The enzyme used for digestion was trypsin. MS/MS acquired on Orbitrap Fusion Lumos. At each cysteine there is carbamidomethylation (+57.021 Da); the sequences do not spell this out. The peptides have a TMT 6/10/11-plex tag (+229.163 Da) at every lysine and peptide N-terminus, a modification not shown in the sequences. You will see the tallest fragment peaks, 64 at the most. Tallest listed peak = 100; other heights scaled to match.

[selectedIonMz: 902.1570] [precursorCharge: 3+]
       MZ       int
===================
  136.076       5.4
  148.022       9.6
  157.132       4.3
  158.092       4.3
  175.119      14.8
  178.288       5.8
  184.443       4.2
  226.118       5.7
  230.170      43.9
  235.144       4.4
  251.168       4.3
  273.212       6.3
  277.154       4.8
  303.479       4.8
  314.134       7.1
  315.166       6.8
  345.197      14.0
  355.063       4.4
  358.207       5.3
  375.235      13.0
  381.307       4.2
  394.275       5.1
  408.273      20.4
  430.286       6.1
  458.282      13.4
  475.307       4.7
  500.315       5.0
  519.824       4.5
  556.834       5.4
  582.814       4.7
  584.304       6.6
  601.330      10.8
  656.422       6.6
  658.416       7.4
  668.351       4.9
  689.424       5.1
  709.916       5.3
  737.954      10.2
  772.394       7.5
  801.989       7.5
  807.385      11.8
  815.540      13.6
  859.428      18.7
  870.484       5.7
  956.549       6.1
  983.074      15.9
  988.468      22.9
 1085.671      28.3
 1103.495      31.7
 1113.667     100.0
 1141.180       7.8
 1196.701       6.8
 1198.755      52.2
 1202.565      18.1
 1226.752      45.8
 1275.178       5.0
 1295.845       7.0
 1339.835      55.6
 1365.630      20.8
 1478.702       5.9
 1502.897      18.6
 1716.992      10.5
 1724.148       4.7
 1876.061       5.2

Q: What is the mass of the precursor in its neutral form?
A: (m/z − 1.00728) × 3 = 2703.449 Da.

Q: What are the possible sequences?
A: DLKPSNILYVDESGNPESIR (0.99)

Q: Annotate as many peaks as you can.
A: y1 at 175.119, y3 at 375.235, y5 at 601.330, y7 at 772.394, y8 at 859.428, y9 at 988.468, y10 at 1103.495, y11 at 1202.565, y12 at 1365.630, y13 at 1478.702, b1 at 345.197, b2 at 458.282, b3 at 815.540, b3^2+ at 408.273, b5^2+ at 500.315, b6 at 1113.667, b7 at 1226.752, b8 at 1339.835, b9 at 1502.897, b11 at 1716.992, y1-NH3 at 158.092, y3-NH3 at 358.207, y5-NH3 at 584.304, a2 at 430.286, a6 at 1085.671, a7 at 1198.755, internal LY at 277.154, internal PES at 314.134, internal SNI at 315.166, imm(Y) at 136.076, cleaved tag at 230.170

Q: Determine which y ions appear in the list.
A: y1, y3, y5, y7, y8, y9, y10, y11, y12 and y13.

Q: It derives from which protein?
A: Ribosomal protein S6 kinase alpha-3 (Rps6ka3, P18654), residues 539 to 558.

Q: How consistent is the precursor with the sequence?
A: m/z calculated: 902.1568. Resulting error: +0.2 ppm.